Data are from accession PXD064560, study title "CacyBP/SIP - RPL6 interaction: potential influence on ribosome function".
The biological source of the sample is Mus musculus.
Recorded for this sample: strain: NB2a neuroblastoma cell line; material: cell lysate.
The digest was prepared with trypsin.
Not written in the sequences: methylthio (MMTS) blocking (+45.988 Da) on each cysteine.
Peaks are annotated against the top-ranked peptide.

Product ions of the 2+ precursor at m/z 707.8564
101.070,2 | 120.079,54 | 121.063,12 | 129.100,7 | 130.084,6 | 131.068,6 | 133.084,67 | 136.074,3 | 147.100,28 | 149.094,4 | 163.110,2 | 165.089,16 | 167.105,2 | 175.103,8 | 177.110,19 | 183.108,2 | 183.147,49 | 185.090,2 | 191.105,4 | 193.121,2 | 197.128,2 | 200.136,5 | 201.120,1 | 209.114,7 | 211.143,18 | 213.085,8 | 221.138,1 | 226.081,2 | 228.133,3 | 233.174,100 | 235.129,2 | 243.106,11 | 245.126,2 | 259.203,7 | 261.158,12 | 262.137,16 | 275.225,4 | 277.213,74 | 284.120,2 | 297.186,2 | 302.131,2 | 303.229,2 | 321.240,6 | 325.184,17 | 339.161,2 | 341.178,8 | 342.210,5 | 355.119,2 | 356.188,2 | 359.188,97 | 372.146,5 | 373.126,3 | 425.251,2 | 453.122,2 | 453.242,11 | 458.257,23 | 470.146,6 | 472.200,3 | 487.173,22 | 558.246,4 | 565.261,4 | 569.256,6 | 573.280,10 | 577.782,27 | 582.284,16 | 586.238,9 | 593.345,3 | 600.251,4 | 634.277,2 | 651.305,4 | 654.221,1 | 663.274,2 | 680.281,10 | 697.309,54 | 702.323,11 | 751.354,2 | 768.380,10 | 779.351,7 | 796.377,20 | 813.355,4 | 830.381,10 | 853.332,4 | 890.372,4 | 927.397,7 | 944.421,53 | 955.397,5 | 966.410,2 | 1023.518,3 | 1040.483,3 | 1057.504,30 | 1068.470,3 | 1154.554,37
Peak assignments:
m/z 262.137: y2
m/z 359.188: y3
m/z 458.257: y4
m/z 573.280: y5
m/z 702.323: y6
m/z 830.381: y7
m/z 944.421: y8
m/z 1057.504: y9
m/z 1154.554: y10
m/z 577.782: y10++
m/z 261.158: b2
m/z 129.100: y1-H2O
m/z 130.084: y1-NH3
m/z 341.178: y3-H2O
m/z 813.355: y7-NH3
m/z 927.397: y8-NH3
m/z 1040.483: y9-NH3
m/z 325.184: int. PLN
m/z 356.188: int. LNQ
m/z 372.146: int. NQE
m/z 453.242: int. PLNQ
m/z 472.200: int. QEDV
m/z 487.173: int. NQED
m/z 582.284: int. PLNQE
m/z 697.309: int. PLNQED
m/z 101.070: Q immonium
m/z 120.079: F immonium
Best hit: LFPLNQEDVPDK
Assignment confidence: 0.99
Runners-up: nothing close
Modifications: none | Formula: C64H99N15O21 | Calculated mass: 1413.7140 Da | Explained intensity: 47% | From protein: Translation initiation factor eIF2B subunit alpha (Eif2b1, Q99LC8) | Protein's organism: Mus musculus